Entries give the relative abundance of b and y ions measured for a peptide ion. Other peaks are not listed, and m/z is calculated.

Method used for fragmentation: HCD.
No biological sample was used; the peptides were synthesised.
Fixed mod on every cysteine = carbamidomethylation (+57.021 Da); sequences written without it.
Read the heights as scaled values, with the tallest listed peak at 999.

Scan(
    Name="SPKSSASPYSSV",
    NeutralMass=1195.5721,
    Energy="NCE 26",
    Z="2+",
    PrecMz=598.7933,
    mz=[118.086,185.092,205.118,292.150,313.187,323.164,371.690,400.219,453.222,455.214,487.251,496.738,540.254,552.266,555.277,558.288,639.298,645.320,710.336,742.373,797.368,884.400,905.436,992.468,1012.495,1079.500],
    rel=[88,37,627,288,59,15,380,28,227,28,32,279,115,521,44,237,107,999,9,42,6,19,736,511,30,85],
    annotation=["y1","b2","y2","y3","b3","b7(2+)","b8(2+)","b4","b9(2+)","y4","b5","b10(2+)","b11(2+)","y5","y11(2+)","b6","y6","b7","y7","b8","y8","y9","b9","b10","y10","b11"]
)

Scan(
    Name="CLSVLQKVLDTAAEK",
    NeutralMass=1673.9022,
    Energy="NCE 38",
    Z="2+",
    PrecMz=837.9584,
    mz=[147.113,274.122,276.155,347.193,361.154,418.230,460.222,519.277,573.307,634.304,747.388,829.460,846.457,928.528,974.552,1041.613,1102.610,1215.694,1314.763,1401.795],
    rel=[531,999,248,353,959,194,167,460,56,313,437,56,363,145,372,35,205,257,43,59],
    annotation=["y1","b2","y2","y3","b3","y4","b4","y5","b5","y6","y7","b7","y8","b8","y9","b9","y10","y11","y12","y13"]
)

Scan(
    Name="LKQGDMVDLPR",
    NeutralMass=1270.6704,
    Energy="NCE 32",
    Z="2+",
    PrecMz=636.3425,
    mz=[175.119,242.186,272.172,370.245,385.256,500.283,515.753,542.293,579.800,599.351,730.392,845.419,887.429,902.440,1030.499,1158.594],
    rel=[130,296,142,227,427,160,26,40,474,118,251,136,53,688,999,24],
    annotation=["y1","b2","y2","b3","y3","y4","y9(2+)","b5","y10(2+)","y5","y6","y7","b8","y8","y9","y10"]
)

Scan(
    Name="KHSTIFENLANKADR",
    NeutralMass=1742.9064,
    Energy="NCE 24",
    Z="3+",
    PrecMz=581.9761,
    mz=[175.119,266.161,290.146,302.164,337.683,353.193,361.183,394.225,422.222,451.246,479.243,489.278,515.767,535.785,567.325,571.304,589.302,603.321,645.844,674.358,696.367,714.393,739.884,785.405,787.442,808.413,843.436,901.485,957.479,1030.528,1070.563,1141.600,1177.596],
    rel=[182,185,16,52,79,23,129,24,31,131,129,59,30,97,62,74,94,226,78,298,187,26,999,109,53,819,52,52,68,34,20,19,30],
    annotation=["y1","b2","y2","y5(2+)","y6(2+)","b3","y3","y7(2+)","b7(2+)","y8(2+)","b8(2+)","y4","y9(2+)","b9(2+)","b5","b10(2+)","y10(2+)","y5","y11(2+)","y6","y12(2+)","b6","y13(2+)","b14(2+)","y7","y14(2+)","b7","y8","b8","y9","b9","b10","y10"]
)

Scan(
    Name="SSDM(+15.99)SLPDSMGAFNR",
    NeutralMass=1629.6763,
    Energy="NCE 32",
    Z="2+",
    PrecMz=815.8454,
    mz=[175.119,289.162,290.098,436.230,437.134,497.724,524.166,564.289,637.250,695.329,782.361,897.388,994.441,1107.525,1194.557],
    rel=[31,22,44,17,61,18,24,57,25,21,186,36,999,76,81],
    annotation=["y1","y2","b3","y3","b4","y9(2+)","b5","y5","b6","y6","y7","y8","y9","y10","y11"]
)